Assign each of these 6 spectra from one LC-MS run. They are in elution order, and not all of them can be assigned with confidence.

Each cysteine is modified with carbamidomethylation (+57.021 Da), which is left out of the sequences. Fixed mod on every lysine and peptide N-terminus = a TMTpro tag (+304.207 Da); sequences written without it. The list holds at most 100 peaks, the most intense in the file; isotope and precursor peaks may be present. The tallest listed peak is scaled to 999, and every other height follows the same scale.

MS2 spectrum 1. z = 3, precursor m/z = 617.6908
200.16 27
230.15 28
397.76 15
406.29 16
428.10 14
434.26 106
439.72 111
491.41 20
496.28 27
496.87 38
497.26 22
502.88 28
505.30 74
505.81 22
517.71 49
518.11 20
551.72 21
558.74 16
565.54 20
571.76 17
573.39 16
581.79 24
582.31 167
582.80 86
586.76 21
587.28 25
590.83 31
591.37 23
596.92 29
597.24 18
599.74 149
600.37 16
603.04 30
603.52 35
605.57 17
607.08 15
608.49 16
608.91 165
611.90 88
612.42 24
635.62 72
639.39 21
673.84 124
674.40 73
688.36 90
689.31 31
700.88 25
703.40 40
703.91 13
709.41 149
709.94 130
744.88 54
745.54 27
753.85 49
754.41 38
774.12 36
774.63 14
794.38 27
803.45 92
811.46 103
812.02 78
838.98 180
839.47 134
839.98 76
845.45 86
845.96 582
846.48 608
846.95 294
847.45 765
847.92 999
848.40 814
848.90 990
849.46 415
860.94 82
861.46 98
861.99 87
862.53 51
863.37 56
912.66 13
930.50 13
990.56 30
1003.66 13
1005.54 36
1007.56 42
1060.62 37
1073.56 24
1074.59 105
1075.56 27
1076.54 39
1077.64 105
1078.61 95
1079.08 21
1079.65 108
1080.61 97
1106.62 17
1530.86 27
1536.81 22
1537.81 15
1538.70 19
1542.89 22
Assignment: EAPKENQTVAR - strong
Precursor mass error: -0.1 ppm; Matched intensity: 12%; Cleavages seen: 8 of 10; Source protein: Transcriptional regulator, TetR family (KY5_6250, A0A291QI83); Position in protein: 18-28
Annotated peaks:
434.26: b1
505.30: b2
582.31: b5^2+
611.90: prec-H2O^3+
639.39: b6^2+
673.84: y9^2+
688.36: y6
689.31: y6 13C
703.40: b7^2+
709.41: y10^2+
753.85: b8^2+
803.45: b9^2+
838.98: b10^2+

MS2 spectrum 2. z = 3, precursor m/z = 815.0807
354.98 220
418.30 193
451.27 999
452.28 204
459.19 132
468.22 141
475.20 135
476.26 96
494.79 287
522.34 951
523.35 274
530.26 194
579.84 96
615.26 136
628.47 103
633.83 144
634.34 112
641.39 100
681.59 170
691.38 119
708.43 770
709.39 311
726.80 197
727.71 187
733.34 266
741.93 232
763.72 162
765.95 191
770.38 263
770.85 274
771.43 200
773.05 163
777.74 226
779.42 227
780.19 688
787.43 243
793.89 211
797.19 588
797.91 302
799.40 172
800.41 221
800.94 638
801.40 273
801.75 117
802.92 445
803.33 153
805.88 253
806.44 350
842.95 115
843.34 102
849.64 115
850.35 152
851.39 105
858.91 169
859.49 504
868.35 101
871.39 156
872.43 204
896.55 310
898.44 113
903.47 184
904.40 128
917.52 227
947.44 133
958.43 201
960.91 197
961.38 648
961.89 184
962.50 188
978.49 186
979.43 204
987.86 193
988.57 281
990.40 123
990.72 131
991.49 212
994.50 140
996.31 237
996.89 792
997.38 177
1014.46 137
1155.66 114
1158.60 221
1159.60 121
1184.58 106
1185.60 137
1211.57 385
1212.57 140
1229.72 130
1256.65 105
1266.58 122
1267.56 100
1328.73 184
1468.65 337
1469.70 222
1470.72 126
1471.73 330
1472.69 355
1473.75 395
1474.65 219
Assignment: unassigned

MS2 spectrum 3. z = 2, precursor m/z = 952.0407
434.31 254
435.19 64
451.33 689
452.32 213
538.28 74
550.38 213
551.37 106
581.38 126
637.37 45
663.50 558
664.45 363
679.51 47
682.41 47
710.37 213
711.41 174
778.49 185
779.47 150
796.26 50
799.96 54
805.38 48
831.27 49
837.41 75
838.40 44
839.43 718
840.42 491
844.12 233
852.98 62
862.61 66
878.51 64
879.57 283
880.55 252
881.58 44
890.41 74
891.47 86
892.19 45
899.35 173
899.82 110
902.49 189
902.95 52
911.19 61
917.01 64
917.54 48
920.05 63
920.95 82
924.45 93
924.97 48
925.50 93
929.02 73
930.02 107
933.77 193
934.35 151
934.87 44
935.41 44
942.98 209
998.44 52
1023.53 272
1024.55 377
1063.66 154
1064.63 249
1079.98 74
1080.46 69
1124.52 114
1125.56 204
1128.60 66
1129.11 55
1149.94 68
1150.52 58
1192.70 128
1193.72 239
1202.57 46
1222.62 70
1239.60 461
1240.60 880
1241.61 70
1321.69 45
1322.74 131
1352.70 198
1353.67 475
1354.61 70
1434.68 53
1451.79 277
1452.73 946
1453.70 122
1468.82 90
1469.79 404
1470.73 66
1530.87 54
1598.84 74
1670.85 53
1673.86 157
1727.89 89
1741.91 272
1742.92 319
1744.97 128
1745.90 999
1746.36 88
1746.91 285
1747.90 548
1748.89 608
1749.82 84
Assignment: EFEEIATDLVK as its M+1 isotope - strong
Matched intensity: 32%; Cleavages seen: 9 of 10
Annotated peaks:
434.31: b1
435.19: b1 13C
451.33: y1
452.32: y1 13C
550.38: y2
581.38: b2
663.50: y3
682.41: a3
710.37: b3
778.49: y4
839.43: b4
840.42: b4 13C
862.61: y5-NH3
879.57: y5
1023.53: b6
1063.66: y7
1124.52: b7
1192.70: y8
1222.62: b8-NH3
1239.60: b8
1321.69: y9
1352.70: b9
1451.79: b10
1468.82: y10

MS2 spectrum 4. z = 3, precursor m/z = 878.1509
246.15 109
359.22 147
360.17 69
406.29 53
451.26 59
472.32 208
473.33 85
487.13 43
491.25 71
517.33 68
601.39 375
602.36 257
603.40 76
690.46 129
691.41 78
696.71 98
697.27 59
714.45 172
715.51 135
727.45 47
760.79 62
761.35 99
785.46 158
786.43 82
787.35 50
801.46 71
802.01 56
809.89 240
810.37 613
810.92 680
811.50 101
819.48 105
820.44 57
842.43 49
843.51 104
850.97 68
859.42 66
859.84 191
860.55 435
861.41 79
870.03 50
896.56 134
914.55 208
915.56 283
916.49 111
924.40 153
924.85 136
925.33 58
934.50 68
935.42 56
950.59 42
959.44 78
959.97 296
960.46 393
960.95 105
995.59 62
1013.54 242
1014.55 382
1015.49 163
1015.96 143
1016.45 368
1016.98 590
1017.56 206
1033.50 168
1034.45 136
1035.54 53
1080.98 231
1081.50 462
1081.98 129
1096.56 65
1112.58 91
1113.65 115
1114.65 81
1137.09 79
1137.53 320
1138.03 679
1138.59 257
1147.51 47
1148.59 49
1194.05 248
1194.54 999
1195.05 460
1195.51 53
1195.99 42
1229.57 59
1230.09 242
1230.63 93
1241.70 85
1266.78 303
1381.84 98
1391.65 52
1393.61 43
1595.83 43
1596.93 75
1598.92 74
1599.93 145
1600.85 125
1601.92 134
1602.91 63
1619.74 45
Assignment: unknown

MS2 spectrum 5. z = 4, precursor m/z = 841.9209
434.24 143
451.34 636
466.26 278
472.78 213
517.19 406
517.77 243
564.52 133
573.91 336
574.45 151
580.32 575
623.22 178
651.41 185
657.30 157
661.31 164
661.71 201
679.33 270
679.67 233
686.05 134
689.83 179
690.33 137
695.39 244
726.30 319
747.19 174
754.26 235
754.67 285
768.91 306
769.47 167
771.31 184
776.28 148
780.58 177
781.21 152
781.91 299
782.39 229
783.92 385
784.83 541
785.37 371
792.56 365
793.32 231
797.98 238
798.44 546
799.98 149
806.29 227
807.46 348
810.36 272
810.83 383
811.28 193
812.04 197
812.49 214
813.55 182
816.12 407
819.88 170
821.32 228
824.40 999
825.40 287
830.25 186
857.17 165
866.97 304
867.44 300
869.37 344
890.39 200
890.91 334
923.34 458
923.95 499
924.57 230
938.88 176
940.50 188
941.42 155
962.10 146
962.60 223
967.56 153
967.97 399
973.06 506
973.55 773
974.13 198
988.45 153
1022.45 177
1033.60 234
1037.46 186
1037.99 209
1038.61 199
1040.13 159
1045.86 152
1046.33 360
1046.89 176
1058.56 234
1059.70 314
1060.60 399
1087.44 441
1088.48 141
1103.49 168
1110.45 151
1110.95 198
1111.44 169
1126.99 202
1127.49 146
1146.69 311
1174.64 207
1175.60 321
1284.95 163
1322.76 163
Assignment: not identified

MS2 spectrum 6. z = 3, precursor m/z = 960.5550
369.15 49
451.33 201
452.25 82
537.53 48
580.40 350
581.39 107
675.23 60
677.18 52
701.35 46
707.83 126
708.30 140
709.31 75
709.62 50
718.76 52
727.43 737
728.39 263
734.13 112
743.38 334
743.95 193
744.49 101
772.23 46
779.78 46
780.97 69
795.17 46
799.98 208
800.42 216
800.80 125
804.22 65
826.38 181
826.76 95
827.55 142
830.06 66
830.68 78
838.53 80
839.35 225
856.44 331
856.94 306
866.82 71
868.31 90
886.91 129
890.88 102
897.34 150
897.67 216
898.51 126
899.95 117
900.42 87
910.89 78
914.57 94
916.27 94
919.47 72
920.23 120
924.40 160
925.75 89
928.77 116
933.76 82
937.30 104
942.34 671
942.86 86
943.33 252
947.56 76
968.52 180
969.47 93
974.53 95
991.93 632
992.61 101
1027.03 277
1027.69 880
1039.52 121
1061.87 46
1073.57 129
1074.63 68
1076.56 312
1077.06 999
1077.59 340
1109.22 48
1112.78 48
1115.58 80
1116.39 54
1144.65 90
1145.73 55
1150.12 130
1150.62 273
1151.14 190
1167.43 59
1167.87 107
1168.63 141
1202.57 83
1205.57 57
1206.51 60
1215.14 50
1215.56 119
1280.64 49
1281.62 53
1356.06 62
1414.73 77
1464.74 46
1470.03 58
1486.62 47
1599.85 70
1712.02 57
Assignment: none found

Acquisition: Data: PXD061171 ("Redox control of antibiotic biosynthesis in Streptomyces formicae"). The material is from Streptomyces formicae. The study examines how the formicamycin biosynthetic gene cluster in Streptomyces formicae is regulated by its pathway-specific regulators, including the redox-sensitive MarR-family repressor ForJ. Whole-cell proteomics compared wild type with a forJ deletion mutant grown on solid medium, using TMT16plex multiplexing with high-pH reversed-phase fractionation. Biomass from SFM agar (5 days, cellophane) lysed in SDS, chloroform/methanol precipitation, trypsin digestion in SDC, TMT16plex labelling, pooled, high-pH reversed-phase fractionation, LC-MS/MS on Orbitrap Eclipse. Recorded for this sample: material: whole-cell biomass; medium: SFM agar; time: 5 days growth. Proteins were proteolysed with trypsin. The instrument in this experiment was Orbitrap Eclipse; ions were fragmented by CID. Fragment tolerance: 0.5 m/z.